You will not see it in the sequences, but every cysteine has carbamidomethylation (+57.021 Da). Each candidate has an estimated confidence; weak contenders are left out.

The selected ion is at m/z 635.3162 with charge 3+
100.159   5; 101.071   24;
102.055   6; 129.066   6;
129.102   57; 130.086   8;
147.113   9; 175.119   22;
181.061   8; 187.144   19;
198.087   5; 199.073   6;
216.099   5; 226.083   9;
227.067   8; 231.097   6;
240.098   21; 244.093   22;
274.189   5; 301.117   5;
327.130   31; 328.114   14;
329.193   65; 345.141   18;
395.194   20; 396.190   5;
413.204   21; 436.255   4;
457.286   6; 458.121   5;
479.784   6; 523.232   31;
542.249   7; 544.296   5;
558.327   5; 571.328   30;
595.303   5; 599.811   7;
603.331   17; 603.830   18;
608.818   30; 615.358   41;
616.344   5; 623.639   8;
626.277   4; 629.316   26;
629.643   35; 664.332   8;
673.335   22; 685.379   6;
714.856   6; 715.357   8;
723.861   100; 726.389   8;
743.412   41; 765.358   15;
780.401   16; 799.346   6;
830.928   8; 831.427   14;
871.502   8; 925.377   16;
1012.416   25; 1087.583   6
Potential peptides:
1. QDTITEESEKQGTKPGR 99%
Modifications: none
Elemental formula: C77H130N24O32
Precursor error: -0.8 ppm
Protein match: Pre-mRNA cleavage complex 2 protein Pcf11 (PCF11, O94913)
Organism: Homo sapiens
Precursor neutral mass: 1902.927 Da
Order not shown by the fragments: Q1-D2, S8-E9, P15-G16
Peaks accounted for: 175.12 (y1 +R), 329.19 (y3 +PG), 457.29 (y4 +K), 558.33 (y5 +T), 615.36 (y6 +G), 743.41 (y7 +Q), 871.50 (y8 +K), 436.26 (y8^2), 1087.58 (y10 +SE), 544.30 (y10^2), 608.82 (y11^2 +E), 673.34 (y12^2 +E), 723.86 (y13^2 +T), 780.40 (y14^2 +I), 830.93 (y15^2 +T), 244.09 (b2 +QD), 345.14 (b3 +T), 726.39 (y7-17), 599.81 (y11-18^2), 664.33 (y12-18^2), 714.86 (y13-18^2), 715.36 (y13-17^2), 226.08 (b2-18), 227.07 (b2-17), 327.13 (b3-18), 328.11 (b3-17), 542.25 (b5-17), 799.35 (b7-18), 101.07 (a1), 216.10 (a2), 629.32 (precursor-18^3), 629.64 (precursor-17^3), 231.10 (int(TE)), 102.06 (Imm-E), 831.43 (y15^2 13C)

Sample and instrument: Derived from Homo sapiens. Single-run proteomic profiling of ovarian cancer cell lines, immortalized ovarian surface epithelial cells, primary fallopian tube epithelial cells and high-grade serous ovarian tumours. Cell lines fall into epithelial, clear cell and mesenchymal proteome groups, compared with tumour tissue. Sample details: material: cell line; strain: PEO1. The peptides come from proteins digested with trypsin. Fragmentation: HCD.